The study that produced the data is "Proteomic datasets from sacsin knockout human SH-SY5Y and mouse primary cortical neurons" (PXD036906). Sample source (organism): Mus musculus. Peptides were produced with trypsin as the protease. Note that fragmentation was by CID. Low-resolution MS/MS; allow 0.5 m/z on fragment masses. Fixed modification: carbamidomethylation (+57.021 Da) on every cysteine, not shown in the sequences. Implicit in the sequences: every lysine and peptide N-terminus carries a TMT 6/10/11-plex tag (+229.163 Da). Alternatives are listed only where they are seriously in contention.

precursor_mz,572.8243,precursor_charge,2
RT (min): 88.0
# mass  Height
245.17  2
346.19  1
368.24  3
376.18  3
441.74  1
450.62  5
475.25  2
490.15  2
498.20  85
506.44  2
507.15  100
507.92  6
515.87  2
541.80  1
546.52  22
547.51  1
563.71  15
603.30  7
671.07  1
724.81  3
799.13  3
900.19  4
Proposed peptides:
- SPDAAGATIL [0.90]
Monoisotopic mass: 1143.6338 Da
Mass error: +0.2 ppm
Share of listed intensity explained: 8%
Bond coverage: 3 of 9
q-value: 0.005
Protein: Glutathione hydrolase 7 (Ggt7, Q99JP7)
Location: 653-662
Organism: Mus musculus
Measured neutral mass: 1143.634 Da
Order not fixed by the main ion series: S1-A5, G6-A7
Interpreted peaks:
671.07	b5
799.13	b7
900.19	b8
563.71	prec-H2O^2